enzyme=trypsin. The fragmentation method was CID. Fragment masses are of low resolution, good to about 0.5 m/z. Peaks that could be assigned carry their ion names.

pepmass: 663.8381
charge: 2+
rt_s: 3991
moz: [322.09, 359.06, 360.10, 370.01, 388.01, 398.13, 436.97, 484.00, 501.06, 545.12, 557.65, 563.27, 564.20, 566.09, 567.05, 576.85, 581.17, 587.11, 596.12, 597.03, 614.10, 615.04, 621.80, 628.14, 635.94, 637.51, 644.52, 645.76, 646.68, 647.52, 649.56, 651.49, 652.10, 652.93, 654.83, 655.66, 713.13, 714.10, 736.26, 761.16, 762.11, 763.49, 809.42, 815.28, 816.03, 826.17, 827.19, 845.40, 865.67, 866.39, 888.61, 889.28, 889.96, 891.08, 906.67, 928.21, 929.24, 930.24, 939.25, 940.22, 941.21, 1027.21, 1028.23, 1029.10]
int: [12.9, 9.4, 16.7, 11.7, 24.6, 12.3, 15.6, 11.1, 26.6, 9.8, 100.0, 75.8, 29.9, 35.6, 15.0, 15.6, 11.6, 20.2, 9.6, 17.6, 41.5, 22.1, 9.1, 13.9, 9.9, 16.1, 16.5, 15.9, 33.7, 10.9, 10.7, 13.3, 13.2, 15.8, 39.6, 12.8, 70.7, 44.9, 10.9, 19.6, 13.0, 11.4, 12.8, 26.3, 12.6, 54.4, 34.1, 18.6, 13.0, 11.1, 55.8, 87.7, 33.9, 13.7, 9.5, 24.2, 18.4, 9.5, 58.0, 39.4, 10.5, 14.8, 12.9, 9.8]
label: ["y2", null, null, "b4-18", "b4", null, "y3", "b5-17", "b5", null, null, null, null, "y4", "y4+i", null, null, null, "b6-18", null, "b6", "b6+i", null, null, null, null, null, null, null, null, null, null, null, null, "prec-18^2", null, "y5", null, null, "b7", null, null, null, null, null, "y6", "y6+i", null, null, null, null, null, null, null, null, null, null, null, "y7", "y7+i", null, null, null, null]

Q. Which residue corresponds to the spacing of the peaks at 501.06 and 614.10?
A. The peaks are 113.04 apart, matching leucine or isoleucine (L/I) with residue mass 113.08.

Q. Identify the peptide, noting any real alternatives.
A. SSNVLLFEDFR
P(correct): 99%

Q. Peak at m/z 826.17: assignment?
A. Ion y6 is the peak at m/z 826.17: the last 6 residues (LFEDFR), charge 1+.

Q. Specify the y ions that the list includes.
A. y2, y3, y4, y5, y6 and y7.

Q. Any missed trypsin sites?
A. Missed cleavages: none.